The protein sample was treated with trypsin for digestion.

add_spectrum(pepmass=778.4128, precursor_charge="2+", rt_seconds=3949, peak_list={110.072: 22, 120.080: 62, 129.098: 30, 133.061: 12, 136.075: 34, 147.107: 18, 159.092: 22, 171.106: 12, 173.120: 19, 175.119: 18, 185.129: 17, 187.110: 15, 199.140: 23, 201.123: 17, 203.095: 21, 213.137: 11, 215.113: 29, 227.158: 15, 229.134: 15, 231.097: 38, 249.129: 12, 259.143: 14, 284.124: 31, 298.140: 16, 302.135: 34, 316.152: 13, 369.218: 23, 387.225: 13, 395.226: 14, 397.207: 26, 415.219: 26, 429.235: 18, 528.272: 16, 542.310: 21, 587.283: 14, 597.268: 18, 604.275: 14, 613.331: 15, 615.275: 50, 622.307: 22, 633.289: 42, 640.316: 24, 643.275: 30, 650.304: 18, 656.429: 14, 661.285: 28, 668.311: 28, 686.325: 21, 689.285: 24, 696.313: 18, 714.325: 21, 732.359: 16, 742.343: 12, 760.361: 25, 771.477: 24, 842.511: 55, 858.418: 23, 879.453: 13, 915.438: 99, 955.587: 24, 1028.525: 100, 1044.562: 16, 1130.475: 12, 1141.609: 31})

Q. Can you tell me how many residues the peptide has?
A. A total of 15 residues.

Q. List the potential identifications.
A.
#1 VDSLIIGGGMAFTFK [90%]
#2 VDSIIIGGGMAFTFK [10%]

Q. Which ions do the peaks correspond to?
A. 120.080 = Imm-F, 187.110 = a2+, 284.124 = b3-H2O+, 298.140 = int(DSL-H2O), 302.135 = b3+, 316.152 = int(DSL), 387.225 = a4+, 395.226 = y3+, 397.207 = b4-H2O+, 415.219 = b4+, 429.235 = int(DSLI), 613.331 = y5+, 858.418 = y8+, 915.438 = y9+, 1028.525 = y10+, 1141.609 = y11+